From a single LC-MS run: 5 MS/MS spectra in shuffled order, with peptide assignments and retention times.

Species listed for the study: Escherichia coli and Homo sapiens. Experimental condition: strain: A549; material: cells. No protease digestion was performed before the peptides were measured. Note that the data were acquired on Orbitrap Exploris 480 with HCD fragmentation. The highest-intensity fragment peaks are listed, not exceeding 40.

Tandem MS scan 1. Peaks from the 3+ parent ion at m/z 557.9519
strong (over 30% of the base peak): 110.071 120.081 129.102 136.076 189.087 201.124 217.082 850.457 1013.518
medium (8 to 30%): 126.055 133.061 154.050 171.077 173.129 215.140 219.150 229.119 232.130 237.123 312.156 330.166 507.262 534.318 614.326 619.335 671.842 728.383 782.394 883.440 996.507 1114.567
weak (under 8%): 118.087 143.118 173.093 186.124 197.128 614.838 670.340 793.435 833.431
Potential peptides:
1) SELDLTYGNRYKNV	99%
Annotated peaks: 118.087 (y1) | 136.076 (immonium Y) | 189.087 (a2) | 197.128 (int(LT-H2O)) | 201.124 (int(LD-CO)) | 215.140 (int(LT)) | 217.082 (b2) | 229.119 (int(LD)) | 232.130 (y2) | 312.156 (b3-H2O) | 330.166 (b3) | 507.262 (y8(2+)) | 614.326 (y10(2+)) | 671.842 (y11(2+)) | 728.383 (y12(2+)) | 793.435 (y6) | 833.431 (y7-NH3) | 850.457 (y7) | 1013.518 (y8) | 1114.567 (y9)
RT (min): 46.1

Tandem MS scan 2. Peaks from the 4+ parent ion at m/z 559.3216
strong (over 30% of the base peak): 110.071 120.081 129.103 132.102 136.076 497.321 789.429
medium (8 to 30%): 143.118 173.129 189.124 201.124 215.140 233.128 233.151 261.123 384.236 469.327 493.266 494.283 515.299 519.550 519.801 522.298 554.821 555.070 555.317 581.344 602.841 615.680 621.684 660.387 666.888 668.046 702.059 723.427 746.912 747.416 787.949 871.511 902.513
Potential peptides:
1) RLNLYELKEGRQIKPYTL	99%
Annotated peaks: 132.102 (y1) | 136.076 (immonium Y) | 215.140 (y2-H2O) | 233.128 (int(PY-CO)) | 233.151 (y2) | 261.123 (int(PY)) | 384.236 (b3) | 469.327 (a4) | 493.266 (y4) | 497.321 (b4) | 554.821 (precursor-H2O(4+)) | 555.070 (precursor-NH3(4+)) | 555.317 (precursor-NH3(4+)+i) | 581.344 (b14(3+)) | 602.841 (y10(2+)) | 660.387 (b5) | 666.888 (y11(2+)) | 668.046 (b16(3+)) | 723.427 (y12(2+)) | 787.949 (y13(2+)) | 789.429 (b6) | 871.511 (b14(2+)) | 902.513 (b7)
RT (min): 53.8

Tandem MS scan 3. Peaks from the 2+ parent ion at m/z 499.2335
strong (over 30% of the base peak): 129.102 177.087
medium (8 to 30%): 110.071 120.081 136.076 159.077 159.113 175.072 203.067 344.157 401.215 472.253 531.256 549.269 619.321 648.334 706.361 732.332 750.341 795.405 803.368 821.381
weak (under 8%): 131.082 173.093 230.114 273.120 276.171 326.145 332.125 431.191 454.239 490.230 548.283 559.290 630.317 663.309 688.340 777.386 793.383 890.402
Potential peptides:
1) DSFKAGGSASA	99%
Annotated peaks: 120.081 (immonium F) | 159.077 (y2-H2O) | 175.072 (a2) | 177.087 (y2) | 203.067 (b2) | 230.114 (y3-H2O) | 273.120 (int(AGGS)) | 276.171 (int(FK)) | 332.125 (b3-H2O) | 431.191 (y6-H2O) | 490.230 (precursor-H2O(2+)) | 531.256 (b5-H2O) | 549.269 (b5) | 630.317 (y8-H2O) | 648.334 (y8) | 663.309 (b7) | 732.332 (b8-H2O) | 750.341 (b8) | 777.386 (y9-H2O) | 793.383 (a9) | 795.405 (y9) | 803.368 (b9-H2O) | 821.381 (b9) | 890.402 (b10-H2O)
RT (min): 18.5

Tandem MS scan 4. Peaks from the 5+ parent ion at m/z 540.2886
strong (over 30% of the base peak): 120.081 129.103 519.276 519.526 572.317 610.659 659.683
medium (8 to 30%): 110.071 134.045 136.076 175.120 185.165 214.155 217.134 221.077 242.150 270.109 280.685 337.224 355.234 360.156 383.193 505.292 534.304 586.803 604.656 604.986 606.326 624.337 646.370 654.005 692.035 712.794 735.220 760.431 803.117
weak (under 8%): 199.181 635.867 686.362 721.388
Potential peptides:
1) QILPGDPFDNSSRPSQVVAETRKR	99%
Annotated peaks: 120.081 (immonium F) | 175.120 (y1) | 214.155 (a2) | 242.150 (b2) | 270.109 (int(PGD)) | 280.685 (y4(2+)) | 337.224 (b3-H2O) | 355.234 (b3) | 360.156 (int(DPF)) | 383.193 (int(LPGD)) | 505.292 (y13(3+)) | 534.304 (y14(3+)) | 572.317 (y15(3+)) | 606.326 (b6-H2O) | 610.659 (y16(3+)) | 624.337 (b6) | 635.867 (y11(2+)) | 659.683 (y17(3+)) | 692.035 (y18(3+)) | 721.388 (b7)
RT (min): 50.5

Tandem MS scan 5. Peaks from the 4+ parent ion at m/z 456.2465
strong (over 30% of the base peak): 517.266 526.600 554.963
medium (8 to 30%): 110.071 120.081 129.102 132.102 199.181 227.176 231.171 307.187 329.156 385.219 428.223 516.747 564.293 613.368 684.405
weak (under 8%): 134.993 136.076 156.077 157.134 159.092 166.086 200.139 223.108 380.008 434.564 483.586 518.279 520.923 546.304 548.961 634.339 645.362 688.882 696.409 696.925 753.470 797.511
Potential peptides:
1) ARSMSVERDIRFELL	99%
Annotated peaks: 120.081 (immonium F) | 132.102 (y1) | 227.176 (y2-H2O) | 385.219 (int(VER)) | 434.564 (b11(3+)) | 483.586 (b12(3+)) | 516.747 (b9(2+)) | 526.600 (b13(3+)) | 546.304 (int(IRFE)) | 564.293 (b14(3+)) | 645.362 (y10(2+)) | 688.882 (y11(2+))
RT (min): 62.5